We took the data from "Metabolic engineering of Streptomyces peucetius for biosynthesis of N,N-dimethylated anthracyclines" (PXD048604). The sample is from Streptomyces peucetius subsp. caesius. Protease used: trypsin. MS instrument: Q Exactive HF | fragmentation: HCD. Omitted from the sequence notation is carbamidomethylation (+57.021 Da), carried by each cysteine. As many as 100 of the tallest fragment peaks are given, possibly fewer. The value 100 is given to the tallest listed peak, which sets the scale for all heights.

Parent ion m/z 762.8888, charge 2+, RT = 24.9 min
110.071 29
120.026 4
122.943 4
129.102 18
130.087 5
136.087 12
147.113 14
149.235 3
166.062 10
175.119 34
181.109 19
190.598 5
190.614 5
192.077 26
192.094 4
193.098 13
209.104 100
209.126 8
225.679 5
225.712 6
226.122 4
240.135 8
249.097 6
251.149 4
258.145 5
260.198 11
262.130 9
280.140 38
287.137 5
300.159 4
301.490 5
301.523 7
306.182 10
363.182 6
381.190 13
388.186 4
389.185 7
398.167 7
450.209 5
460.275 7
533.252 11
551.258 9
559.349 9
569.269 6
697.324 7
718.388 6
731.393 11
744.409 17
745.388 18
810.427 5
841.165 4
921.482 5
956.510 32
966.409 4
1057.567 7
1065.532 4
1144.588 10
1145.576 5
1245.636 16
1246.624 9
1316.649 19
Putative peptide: AHATSTPQGDVAEIK [confident, 99%]
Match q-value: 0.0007
From protein: 3-oxoacyl-[acyl-carrier-protein] synthase 2 (OGH68_10895, A0ABY6I6U0)
Specificity: one end was not made by the enzyme
Fragment ions: imm H = 110.071, y1-H2O = 129.102, y1-NH3 = 130.087, y1 = 147.113, a2 = 181.109, b2 = 209.104, y2 = 260.198, b3-H2O = 262.130, b3 = 280.140, b4-H2O = 363.182, b4 = 381.190, b8-NH3++ = 389.185, int. PQGD = 398.167, b5-H2O = 450.209, y4 = 460.275, b11++ = 533.252, b6-H2O = 551.258, y5 = 559.349, b6 = 569.269, y7 = 731.393, y9 = 956.510, y10 = 1057.567, y11 = 1144.588, y12 = 1245.636